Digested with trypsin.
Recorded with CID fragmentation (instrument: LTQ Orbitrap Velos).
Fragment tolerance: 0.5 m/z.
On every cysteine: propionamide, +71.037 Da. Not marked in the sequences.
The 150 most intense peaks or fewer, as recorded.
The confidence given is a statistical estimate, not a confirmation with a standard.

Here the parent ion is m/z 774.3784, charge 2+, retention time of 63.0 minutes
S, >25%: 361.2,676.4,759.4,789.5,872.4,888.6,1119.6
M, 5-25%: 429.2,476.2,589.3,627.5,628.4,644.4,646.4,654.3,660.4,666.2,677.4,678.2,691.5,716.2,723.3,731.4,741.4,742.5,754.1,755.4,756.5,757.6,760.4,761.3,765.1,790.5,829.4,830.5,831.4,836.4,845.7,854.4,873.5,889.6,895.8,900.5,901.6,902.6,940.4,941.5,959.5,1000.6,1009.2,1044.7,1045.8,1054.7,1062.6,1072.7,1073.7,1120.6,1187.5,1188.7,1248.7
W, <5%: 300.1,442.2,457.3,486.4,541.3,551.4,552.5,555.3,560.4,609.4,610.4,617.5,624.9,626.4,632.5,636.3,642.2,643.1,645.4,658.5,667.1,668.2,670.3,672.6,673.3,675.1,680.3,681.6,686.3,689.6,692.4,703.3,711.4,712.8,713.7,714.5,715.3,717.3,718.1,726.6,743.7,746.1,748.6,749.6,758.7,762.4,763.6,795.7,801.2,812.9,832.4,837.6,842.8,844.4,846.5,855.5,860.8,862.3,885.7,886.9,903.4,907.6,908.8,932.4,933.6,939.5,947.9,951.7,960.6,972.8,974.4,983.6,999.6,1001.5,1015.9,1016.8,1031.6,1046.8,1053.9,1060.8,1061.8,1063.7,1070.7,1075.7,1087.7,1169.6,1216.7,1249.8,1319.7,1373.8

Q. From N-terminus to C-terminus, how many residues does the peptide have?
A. Residues: 13.

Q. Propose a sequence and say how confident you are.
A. IDAEGCVISLDWR (99%)

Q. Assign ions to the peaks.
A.
  361.2 y2
  476.2 y3
  589.3 y4
  676.4 y5
  789.5 y6
  888.6 y7
  1062.6 y8
  1119.6 y9
  1248.7 y10
  1319.7 y11
  300.1 b3
  429.2 b4
  486.4 b5
  660.4 b6
  759.4 b7
  872.4 b8
  959.5 b9
  1072.7 b10
  1187.5 b11
  1373.8 b12
  741.4 b7-H2O
  854.4 b8-H2O
  941.5 b9-H2O
  1054.7 b10-H2O
  677.4 y5 M+1
  760.4 b7 M+1
  790.5 y6 M+1
  855.5 b8-H2O M+1
  873.5 b8 M+1
  889.6 y7 M+1
  960.6 b9 M+1
  1063.7 y8 M+1
  1073.7 b10 M+1
  1120.6 y9 M+1
  1188.7 b11 M+1
  1249.8 y10 M+1